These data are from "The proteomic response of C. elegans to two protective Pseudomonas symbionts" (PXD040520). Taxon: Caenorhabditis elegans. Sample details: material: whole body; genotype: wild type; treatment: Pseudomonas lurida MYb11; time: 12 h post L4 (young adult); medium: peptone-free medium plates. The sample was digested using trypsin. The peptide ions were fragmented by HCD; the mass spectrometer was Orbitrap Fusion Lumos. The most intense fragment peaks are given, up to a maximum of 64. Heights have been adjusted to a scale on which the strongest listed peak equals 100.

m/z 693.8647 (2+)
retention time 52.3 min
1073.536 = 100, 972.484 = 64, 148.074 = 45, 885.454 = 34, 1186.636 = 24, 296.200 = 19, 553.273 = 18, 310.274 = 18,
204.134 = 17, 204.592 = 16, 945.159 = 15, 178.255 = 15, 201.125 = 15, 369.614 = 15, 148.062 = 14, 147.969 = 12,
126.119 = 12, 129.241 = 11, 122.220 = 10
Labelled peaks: {"y_10+": 1073.536, "y_9+": 972.484, "y_8+": 885.454, "y_11+": 1186.636, "b_3-H2O+": 296.200, "y_2+": 204.134, "b_2+": 201.125}
Possible sequences:
1) VTITSSELSHQGK | 0.90
Modifications: none
Molecular formula: C58H99N17O22
Calculated mass: 1385.7151 Da
Error: -0.2 ppm
Share of listed intensity explained: 58%
Cleavages seen: 5 of 12
From protein: Muscle M-line assembly protein unc-89 (unc-89, O01761)
Species: Caenorhabditis elegans
Order not shown by the fragments: V1-T2, S6-Q11, G12-K13